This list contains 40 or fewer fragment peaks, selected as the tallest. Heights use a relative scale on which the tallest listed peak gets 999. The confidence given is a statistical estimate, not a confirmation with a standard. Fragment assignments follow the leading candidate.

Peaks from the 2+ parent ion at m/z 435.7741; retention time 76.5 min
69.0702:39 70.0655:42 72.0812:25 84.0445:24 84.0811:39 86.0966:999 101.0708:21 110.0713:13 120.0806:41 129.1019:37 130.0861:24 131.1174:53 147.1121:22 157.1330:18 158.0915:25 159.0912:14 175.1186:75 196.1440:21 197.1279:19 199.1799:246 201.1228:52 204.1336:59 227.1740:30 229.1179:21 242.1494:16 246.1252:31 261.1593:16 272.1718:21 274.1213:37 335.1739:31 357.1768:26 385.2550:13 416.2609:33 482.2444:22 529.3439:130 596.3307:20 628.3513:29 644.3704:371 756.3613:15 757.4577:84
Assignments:
mz,ion
84.0445,imm. Q-NH3
86.0966,imm. L/I
101.0708,imm. Q
158.0915,y1-NH3+
175.1186,y1+
199.1799,a2+
201.1228,internal ID-CO
227.1740,b2+
229.1179,internal ID
242.1494,internal IQ
357.1768,internal DIQ
416.2609,y3+
529.3439,y4+
644.3704,y5+
757.4577,y6+
Matches:
#1 IIDIQLR [0.99]
Modified residues: none | Formula: C39H71N11O11 | Monoisotopic mass: 869.5335 Da | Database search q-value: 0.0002

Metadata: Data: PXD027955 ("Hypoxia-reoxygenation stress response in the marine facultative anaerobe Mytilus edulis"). Taxon: Mytilus edulis. Sample conditions: material: digestive gland mitochondria; extract: phosphoprotein enrichment; treatment: normoxic control. The proteins were cleaved with trypsin. The data come from Q Exactive.